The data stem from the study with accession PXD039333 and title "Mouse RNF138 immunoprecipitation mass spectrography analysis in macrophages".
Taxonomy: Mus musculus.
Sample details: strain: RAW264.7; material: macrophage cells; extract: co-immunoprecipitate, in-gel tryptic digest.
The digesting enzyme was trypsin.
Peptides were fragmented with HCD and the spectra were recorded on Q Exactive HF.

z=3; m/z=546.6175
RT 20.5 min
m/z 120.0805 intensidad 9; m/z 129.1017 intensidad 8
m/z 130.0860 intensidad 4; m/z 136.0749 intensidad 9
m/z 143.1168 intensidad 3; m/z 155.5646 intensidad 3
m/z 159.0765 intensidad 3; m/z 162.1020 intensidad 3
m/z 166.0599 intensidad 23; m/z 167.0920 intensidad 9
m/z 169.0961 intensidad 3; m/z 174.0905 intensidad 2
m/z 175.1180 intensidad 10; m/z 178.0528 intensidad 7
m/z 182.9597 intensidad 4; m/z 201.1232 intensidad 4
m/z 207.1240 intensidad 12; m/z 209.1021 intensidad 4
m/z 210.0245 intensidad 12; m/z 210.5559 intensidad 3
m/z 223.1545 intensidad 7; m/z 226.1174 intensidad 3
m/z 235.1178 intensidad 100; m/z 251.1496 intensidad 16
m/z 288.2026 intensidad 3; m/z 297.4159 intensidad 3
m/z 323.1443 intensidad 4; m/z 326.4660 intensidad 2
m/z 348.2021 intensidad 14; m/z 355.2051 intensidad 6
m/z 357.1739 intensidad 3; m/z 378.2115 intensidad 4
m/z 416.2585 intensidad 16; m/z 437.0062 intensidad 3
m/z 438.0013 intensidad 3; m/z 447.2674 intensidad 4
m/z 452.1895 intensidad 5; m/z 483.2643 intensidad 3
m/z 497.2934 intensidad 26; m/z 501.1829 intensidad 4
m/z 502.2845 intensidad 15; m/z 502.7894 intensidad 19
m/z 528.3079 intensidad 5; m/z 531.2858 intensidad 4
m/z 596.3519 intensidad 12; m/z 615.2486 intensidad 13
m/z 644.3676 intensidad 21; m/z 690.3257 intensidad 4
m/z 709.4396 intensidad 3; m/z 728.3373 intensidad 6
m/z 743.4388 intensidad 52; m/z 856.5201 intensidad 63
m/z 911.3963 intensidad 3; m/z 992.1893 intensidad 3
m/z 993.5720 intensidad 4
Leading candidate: [Carbamidomethyl]-HQEYLNSILQHAK (outside chance, 25%); H[Carbamidomethyl]QEYLNSILQHAK (outside chance, 10%)
Same sequence; the site is what is uncertain.
Observed mass: 1636.831 Da
Annotation, assuming the first:
y1-H2O	129.10
y1-NH3	130.09
imm. Y	136.07
a1	167.09
y2-NH3	201.12
b2	323.14
y3	355.21
b3	452.19
y4	483.26
y5	596.35
b4	615.25
y6	709.44
b5	728.34
b7-H2O	911.40